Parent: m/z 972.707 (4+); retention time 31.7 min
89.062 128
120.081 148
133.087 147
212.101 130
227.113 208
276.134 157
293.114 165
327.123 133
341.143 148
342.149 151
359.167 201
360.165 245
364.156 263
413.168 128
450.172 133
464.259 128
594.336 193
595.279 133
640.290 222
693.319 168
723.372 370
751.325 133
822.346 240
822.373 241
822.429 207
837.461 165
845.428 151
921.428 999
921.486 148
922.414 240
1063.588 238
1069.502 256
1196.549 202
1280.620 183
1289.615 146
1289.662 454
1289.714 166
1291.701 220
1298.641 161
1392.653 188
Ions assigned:
120.081 → immonium F
341.143 → internal NPE
464.259 → b4
594.336 → y4
640.290 → b11-H2O²⁺
693.319 → b6
723.372 → y5
822.373 → b7
845.428 → y14²⁺
921.428 → b8
1063.588 → y8
1196.549 → b10
1289.662 → y10
Peptide matches:
1. [Carbamidomethyl]-IGVHDNEVFQTLYYEAMMTGQNPENLIEQYRK [30%]
2. IGVH[Carbamidomethyl]DNEVFQTLYYEAMMTGQNPENLIEQYRK [10%]
3. none of these [60%]
These differ only in where the modification sits.

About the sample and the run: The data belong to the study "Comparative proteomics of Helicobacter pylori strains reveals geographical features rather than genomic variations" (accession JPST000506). Sample details: organism: Helicobacter pylori. The digest was prepared with trypsin.